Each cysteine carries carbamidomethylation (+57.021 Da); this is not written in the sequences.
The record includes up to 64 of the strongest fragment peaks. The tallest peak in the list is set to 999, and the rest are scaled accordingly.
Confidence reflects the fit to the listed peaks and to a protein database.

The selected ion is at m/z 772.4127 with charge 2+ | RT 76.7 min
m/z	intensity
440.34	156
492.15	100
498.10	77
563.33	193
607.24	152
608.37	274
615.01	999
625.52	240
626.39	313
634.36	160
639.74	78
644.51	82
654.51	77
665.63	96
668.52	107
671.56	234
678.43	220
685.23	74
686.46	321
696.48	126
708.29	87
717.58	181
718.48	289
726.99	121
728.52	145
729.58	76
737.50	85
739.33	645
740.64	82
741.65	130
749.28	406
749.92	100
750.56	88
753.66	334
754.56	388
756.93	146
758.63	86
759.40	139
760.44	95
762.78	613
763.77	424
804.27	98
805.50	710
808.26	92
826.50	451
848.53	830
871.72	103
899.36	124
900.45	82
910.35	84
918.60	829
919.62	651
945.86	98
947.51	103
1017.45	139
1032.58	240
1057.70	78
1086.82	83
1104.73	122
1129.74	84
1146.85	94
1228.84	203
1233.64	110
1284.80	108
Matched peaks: 718.48 (y_6); 805.50 (y_7 +S); 918.60 (y_8 +L); 1104.73 (y_10 +SV); 686.46 (y_13^2 +PVA); 626.39 (b_7); 739.33 (b_8 +L); 826.50 (b_9 +S); 1233.64 (b_12 +PYF); 608.37 (b_7-18); 440.34 (b_5 or y_4-18)
Leading candidate: GDPVASVLSPYFGTK[Label:13C(6)]
Reliability: 0.90
Calculated monoisotopic mass: 1542.8025 Da | Precursor mass error: +5.4 ppm | Matched intensity: 30% | Cleavages seen: 6 of 14 | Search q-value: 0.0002 | Protein's organism: Mus musculus

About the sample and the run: The sample was obtained from Mus musculus. Conditions of this sample: strain: TtT/GF; material: cultured cells; silac mix: vehicle (light) and SB431542 TGFβ receptor I inhibitor (heavy); fraction: fraction 21. Proteolytic enzyme: trypsin. Spectra were acquired on LTQ Orbitrap. Fragment tolerance: 0.5 m/z.